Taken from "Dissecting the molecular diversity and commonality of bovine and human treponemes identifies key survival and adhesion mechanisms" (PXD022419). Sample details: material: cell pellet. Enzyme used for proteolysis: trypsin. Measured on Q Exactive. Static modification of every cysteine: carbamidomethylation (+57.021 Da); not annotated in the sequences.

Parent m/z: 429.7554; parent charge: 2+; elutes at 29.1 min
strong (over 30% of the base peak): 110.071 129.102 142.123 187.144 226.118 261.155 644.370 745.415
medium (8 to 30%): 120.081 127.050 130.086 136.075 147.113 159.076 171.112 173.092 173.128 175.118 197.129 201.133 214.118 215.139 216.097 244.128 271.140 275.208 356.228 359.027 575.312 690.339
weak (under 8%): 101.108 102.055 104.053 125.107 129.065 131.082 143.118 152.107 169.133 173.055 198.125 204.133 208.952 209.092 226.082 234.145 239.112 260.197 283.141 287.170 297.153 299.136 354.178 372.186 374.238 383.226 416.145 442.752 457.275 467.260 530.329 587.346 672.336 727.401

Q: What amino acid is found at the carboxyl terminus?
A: K, lysine.

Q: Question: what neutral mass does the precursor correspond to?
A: 857.496 Da, i.e. (m/z − 1.00728) × 2.

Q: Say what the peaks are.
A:
y1-H2O+	129.102
a2+	187.144
y7+	644.370
y2+	261.155
y8+	745.415
y1+	147.113
y1-NH3+	130.086
y2-NH3+	244.128
b2+	215.139
int(TGG)	216.097
y3-H2O+	356.228
b2-H2O+	197.129
int(GGVG)	271.140
int(GGV)	214.118
y6+	587.346
b6-H2O+	467.260
y3+	374.238
y5+	530.329
imm. K	101.108
y8-H2O+	727.401

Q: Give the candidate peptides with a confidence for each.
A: ITGGVGLNK, very strong, 99%

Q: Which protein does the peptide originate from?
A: Uncharacterized protein (HMPREF9195_01374, A0AA87TEP2, Treponema medium), residues 591 to 599.